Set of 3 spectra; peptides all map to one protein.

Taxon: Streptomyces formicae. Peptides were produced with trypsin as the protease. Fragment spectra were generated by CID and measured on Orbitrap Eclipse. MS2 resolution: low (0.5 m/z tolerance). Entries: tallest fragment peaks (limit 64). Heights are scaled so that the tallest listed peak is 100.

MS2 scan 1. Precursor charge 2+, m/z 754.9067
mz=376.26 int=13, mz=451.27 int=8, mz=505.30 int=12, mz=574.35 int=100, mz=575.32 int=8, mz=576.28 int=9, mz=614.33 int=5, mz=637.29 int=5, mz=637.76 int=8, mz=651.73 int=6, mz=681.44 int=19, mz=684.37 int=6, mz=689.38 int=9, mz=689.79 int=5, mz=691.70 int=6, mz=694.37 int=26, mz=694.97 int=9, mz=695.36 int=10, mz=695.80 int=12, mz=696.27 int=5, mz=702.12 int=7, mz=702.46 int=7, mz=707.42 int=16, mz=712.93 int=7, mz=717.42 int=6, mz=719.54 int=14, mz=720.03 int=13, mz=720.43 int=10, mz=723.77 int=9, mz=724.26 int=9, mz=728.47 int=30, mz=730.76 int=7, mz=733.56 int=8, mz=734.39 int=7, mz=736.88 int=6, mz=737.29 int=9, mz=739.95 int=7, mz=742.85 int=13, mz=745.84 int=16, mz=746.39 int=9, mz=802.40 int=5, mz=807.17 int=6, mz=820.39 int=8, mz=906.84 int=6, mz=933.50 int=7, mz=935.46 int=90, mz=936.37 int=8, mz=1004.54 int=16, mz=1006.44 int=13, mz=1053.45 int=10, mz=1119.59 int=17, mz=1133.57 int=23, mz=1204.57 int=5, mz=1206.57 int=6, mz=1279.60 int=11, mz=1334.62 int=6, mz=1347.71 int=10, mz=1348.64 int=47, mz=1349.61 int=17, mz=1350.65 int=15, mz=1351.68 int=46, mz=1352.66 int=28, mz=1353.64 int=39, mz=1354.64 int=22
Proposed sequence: [TMTpro]-AEAMIDALSQR
Certainty: secure
Fragment ions: b(1) = 376.26 | b(2) = 505.30 | y(5) = 574.35 | y(5) M+1 = 575.32 | b(3) = 576.28 | y(6) or b(4)-H2O = 689.38 | b(4) = 707.42 | prec-H2O^2 = 745.84 | b(5) = 820.39 | y(8) = 933.50 | b(6) = 935.46 | b(6) M+1 = 936.37 | y(9) = 1004.54 | b(7) = 1006.44 | b(8) = 1119.59 | y(10) = 1133.57 | b(9) = 1206.57 | b(10) = 1334.62

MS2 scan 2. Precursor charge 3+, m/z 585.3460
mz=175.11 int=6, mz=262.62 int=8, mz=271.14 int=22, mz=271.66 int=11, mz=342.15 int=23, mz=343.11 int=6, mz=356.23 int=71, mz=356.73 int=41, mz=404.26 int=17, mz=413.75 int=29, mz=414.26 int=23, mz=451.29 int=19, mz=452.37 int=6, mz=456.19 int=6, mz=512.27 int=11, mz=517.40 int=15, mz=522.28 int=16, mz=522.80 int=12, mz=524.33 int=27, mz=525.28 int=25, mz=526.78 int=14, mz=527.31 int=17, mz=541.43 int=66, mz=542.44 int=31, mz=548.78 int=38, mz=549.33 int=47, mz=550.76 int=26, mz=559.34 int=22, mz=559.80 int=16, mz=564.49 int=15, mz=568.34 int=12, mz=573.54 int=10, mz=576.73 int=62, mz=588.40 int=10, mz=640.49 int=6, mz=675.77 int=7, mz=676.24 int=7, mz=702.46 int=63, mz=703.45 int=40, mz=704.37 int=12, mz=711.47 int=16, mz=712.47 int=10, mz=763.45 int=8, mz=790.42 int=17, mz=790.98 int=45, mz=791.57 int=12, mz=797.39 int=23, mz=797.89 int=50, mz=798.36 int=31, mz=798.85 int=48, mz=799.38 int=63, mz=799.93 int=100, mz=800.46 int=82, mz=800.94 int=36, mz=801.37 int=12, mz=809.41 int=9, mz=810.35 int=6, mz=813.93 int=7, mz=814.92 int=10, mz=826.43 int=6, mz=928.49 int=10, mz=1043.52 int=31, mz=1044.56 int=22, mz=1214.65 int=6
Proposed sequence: [TMTpro]-VLANPEDAVPLRR
Certainty: secure
Fragment ions: y(1) = 175.11 | y(4)^2 = 271.14 | y(6)^2 = 356.23 | b(1) = 404.26 | y(7)^2 = 413.75 | y(12)^3 = 451.29 | b(2) = 517.40 | b(7)^2 = 522.28 | y(4)-NH3 = 524.33 | y(9)^2 = 526.78 | y(4) = 541.43 | y(4) M+1 = 542.44 | b(8)-H2O^2 = 548.78 | b(3) = 588.40 | y(5) = 640.49 | y(12)^2 = 676.24 | b(4) = 702.46 | y(6) = 711.47 | b(12)^2 = 790.42 | b(5) = 799.38 | y(7) = 826.43 | b(6) = 928.49 | b(7) = 1043.52 | b(7) M+1 = 1044.56

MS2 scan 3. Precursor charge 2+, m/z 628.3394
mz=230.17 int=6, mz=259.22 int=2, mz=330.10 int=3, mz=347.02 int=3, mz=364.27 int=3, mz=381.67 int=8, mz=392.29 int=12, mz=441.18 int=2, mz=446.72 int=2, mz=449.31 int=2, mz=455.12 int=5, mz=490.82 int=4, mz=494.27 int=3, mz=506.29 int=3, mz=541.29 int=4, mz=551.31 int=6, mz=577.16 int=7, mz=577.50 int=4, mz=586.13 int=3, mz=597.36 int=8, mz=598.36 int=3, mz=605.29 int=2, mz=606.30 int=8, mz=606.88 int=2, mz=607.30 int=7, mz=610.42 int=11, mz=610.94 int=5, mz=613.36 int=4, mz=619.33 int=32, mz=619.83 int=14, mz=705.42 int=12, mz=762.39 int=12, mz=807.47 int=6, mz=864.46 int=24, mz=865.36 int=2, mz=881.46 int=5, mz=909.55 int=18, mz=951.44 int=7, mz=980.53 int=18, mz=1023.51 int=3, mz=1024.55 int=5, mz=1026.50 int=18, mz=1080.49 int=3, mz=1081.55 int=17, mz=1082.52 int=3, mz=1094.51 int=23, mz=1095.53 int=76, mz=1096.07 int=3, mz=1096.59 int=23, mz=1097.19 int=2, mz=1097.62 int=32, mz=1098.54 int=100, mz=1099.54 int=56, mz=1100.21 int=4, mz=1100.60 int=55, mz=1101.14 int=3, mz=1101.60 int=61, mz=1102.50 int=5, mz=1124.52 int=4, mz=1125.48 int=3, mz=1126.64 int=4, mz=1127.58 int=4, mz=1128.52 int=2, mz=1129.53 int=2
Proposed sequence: [TMTpro]-SGGAQGFATR
Certainty: secure
Fragment ions: y(2)-NH3 = 259.22 | a(1) = 364.27 | b(1) = 392.29 | b(2) = 449.31 | y(4) = 494.27 | b(3) = 506.29 | y(5) = 551.31 | b(4) = 577.50 | prec-H2O^2 = 619.33 | b(5) = 705.42 | b(6) = 762.39 | y(8) = 807.47 | y(9) = 864.46 | y(9) M+1 = 865.36 | a(7) = 881.46 | b(7) = 909.55 | b(8) = 980.53 | b(9) = 1081.55 | b(9) M+1 = 1082.52

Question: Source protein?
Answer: DNA 3'-5' helicase (KY5_4888, A0A291QEG4).

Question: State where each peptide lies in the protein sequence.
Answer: VLANPEDAVPLRR (468-480), AEAMIDALSQR (493-503), SGGAQGFATR (785-794).

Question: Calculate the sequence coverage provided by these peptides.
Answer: Covered: 34 of 854 residues = 4%.